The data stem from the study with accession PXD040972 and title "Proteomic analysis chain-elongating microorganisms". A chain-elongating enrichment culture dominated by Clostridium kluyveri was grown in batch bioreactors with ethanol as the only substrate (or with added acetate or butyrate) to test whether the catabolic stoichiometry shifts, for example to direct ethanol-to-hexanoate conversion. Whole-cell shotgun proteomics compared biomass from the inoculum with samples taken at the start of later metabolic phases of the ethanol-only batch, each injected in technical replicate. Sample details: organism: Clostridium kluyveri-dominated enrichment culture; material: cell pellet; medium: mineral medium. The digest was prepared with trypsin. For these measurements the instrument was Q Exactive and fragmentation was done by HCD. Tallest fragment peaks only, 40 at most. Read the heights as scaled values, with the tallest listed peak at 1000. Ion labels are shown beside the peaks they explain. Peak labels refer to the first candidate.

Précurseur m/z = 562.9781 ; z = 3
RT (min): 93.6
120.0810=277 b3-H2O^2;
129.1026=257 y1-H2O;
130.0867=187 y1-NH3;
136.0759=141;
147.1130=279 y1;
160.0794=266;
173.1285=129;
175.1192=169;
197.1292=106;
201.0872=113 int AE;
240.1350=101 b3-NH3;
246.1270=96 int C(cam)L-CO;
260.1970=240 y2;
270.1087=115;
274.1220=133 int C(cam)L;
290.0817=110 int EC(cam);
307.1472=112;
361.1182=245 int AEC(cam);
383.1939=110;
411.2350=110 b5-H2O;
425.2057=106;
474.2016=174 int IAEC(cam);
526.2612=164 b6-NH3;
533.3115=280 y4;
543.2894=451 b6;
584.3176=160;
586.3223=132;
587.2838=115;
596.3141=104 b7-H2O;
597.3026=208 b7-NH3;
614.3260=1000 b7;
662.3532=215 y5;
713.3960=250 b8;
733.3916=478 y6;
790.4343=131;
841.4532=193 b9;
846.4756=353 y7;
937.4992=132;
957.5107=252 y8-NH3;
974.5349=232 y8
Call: KGAATNAVQIAEC(cam)LIK - 99%
Elemental formula: C72H127N21O23S; Theoretical neutral mass: 1685.9134 Da; Precursor error: -0.6 ppm; Explained intensity: 77%; Bonds covered: 9 of 15; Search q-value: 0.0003; Residues whose order the peaks leave open: K1-N6, C13-L14